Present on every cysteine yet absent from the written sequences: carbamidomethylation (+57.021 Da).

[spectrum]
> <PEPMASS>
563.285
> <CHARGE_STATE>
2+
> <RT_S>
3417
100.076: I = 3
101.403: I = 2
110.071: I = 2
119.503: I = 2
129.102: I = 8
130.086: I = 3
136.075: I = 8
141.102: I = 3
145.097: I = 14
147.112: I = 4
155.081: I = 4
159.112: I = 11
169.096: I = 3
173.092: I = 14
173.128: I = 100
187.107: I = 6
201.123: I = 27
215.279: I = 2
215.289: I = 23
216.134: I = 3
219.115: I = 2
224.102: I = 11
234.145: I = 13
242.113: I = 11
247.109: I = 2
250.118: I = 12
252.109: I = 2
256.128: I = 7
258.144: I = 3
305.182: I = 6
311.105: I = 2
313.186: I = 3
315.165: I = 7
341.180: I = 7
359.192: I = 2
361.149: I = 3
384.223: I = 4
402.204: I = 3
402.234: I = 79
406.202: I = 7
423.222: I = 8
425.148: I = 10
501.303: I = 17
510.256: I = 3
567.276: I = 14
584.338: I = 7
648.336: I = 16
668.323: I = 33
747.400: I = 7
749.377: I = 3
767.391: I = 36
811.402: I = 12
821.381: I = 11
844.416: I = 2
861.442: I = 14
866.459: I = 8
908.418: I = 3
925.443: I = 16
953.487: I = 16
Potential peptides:
#1 SLNYM(ox)VPASK - 99%
Calculated mass: 1124.5536 Da
Matched intensity: 60%
Bonds covered: 8 of 9
Observed mass: 1124.555 Da
Residues the ladder does not order: S1-L2
Ions assigned: y1-H2O 129.102, y1-NH3 130.086, immonium Y 136.075, int. PA-CO 141.102, y1 147.112, int. PA 169.096, a2 173.128, b2 201.123, y2-H2O 216.134, int. M(ox)V-CO 219.115, y2 234.145, int. M(ox)V 247.109, int. PAS 256.128, y3 305.182, int. YM(ox) 311.105, b3 315.165, y4-H2O 384.223, y4 402.234, y7++ 406.202, int. NYM(ox) 425.148, y5 501.303, y6-CH4SO 584.338, y6 648.336, y7-CH4SO 747.400, y7 811.402, b7 821.381, y8-CH4SO 861.442, y8-NH3 908.418, y8 925.443

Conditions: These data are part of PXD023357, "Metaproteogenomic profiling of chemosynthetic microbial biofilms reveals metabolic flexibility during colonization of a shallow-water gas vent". Digest: trypsin.